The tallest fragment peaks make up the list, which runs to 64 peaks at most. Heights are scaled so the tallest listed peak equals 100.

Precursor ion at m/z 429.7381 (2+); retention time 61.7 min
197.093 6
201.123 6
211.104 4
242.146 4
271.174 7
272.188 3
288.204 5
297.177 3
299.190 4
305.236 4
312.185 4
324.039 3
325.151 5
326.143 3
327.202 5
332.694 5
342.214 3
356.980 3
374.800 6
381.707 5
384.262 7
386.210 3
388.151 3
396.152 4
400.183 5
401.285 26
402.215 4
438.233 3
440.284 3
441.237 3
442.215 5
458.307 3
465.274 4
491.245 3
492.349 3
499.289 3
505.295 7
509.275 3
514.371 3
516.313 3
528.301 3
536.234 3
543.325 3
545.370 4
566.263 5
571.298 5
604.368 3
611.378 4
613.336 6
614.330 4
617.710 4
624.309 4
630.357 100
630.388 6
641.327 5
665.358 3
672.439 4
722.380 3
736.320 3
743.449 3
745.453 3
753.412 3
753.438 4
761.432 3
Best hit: DINDLIR
Est. probability: 0.99
Other contenders: n/a
Molecular formula: C36H63N11O13 | Error: +1.1 ppm | Intensity explained: 47% | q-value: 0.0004 | From protein: Phospholipid-transporting ATPase dnf1 (dnf1, Q9UT43) | Protein positions: 484-490 | Organism: Schizosaccharomyces pombe | Neutral mass: 857.462 Da
Labelled peaks: [(201.123, "a2"), (211.104, "b2-H2O"), (271.174, "y2-NH3"), (288.204, "y2"), (325.151, "b3-H2O"), (384.262, "y3-NH3"), (401.285, "y3"), (499.289, "y4-NH3"), (516.313, "y4"), (613.336, "y5-NH3"), (630.357, "y5"), (743.449, "y6")]

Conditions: Sample origin: Schizosaccharomyces pombe 927. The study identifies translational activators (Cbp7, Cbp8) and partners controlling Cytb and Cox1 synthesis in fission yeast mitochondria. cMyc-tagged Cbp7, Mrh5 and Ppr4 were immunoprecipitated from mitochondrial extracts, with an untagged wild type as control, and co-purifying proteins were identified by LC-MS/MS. Experimental condition: material: mitochondria; extract: anti-cMyc immunoprecipitate. The peptides come from proteins digested with trypsin. The mass spectrometer used for acquisition was timsTOF Pro.